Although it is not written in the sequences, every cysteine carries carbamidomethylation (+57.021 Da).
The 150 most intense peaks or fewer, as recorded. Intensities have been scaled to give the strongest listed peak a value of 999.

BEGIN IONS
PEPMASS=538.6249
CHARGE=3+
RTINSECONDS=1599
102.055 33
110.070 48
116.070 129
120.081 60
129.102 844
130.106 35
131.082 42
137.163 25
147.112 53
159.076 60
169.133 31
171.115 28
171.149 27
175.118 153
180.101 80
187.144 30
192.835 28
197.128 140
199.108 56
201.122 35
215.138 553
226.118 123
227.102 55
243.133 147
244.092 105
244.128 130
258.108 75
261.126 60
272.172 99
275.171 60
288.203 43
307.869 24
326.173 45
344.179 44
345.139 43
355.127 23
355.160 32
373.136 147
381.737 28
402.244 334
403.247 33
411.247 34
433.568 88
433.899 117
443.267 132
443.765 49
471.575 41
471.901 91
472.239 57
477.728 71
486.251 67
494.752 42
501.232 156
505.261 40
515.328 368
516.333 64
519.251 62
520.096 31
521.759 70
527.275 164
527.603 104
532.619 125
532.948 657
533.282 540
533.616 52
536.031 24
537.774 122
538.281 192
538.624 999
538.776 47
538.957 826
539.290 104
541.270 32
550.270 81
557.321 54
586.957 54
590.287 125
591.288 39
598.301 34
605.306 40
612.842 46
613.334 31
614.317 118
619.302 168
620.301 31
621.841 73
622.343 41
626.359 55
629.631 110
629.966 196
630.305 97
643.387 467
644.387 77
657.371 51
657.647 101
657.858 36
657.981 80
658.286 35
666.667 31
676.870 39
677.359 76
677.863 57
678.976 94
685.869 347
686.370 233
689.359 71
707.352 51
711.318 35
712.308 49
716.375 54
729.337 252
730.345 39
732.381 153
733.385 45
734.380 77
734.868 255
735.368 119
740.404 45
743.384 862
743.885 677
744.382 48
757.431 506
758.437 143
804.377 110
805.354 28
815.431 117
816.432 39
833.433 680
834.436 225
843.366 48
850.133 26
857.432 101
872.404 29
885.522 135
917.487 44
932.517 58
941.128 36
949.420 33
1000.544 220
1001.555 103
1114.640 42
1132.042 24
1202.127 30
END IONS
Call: KDGAEIDKNQINIR - 0.99
PTMs: none; Molecular formula: C67H116N22O24; Calculated mass: 1612.8533 Da; Precursor error: -0.3 ppm; Protein match: Myosin-binding protein C, slow-type (MYBPC1, Q00872); Protein positions: 875-888
Assigned peaks: 175.118 = y(1) +R, 288.203 = y(2) +I, 402.244 = y(3) +N, 515.328 = y(4) +I, 643.387 = y(5) +Q, 757.431 = y(6) +N, 885.522 = y(7) +K, 443.267 = y(7)²⁺, 1000.544 = y(8) +D, 557.321 = y(9)²⁺ +I, 621.841 = y(10)²⁺ +E, 657.371 = y(11)²⁺ +A, 685.869 = y(12)²⁺ +G, 743.384 = y(13)²⁺ +D, 244.128 = b(2) +KD, 501.232 = b(5) +GAE, 614.317 = b(6) +I, 729.337 = b(7) +D, 857.432 = b(8) +K, 550.270 = b(10)²⁺ +NQ, 626.359 = y(5)-NH3, 740.404 = y(6)-NH3, 612.842 = y(10)-H2O²⁺, 613.334 = y(10)-NH3²⁺, 676.870 = y(12)-H2O²⁺, 677.359 = y(12)-NH3²⁺, 734.380 = y(13)-H2O²⁺, 734.868 = y(13)-NH3²⁺, 226.118 = b(2)-H2O, 227.102 = b(2)-NH3, 355.160 = b(4)-NH3, 711.318 = b(7)-H2O, 712.308 = b(7)-NH3, 477.728 = b(9)-NH3²⁺, 541.270 = b(10)-H2O²⁺, 598.301 = b(11)-NH3²⁺, 532.619 = p-H2O³⁺, 532.948 = p-NH3³⁺, 538.624 = p³⁺, 215.138 = internal EI-CO, 243.133 = internal EI, 244.092 = internal DGA, 258.108 = internal GAE, 373.136 = internal DGAE, 486.251 = internal EIDK, 102.055 = imm E, 403.247 = y(3) iso1, 443.765 = y(7)²⁺ iso1, 516.333 = y(4) iso1, 533.282 = p-NH3³⁺ iso1, 533.616 = p-NH3³⁺ iso2, 538.957 = p³⁺ iso1, 539.290 = p³⁺ iso2, 622.343 = y(10)²⁺ iso1, 644.387 = y(5) iso1, 677.863 = y(12)-NH3²⁺ iso1, 686.370 = y(12)²⁺ iso1, 730.345 = b(7) iso1, 735.368 = y(13)-NH3²⁺ iso1, 743.885 = y(13)²⁺ iso1, 744.382 = y(13)²⁺ iso2, 758.437 = y(6) iso1, 1001.555 = y(8) iso1

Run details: Source species: Homo sapiens. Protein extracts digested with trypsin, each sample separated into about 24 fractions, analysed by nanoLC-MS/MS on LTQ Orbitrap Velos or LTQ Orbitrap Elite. Enzymatic digestion was performed using trypsin. MS2 fragmentation method: HCD.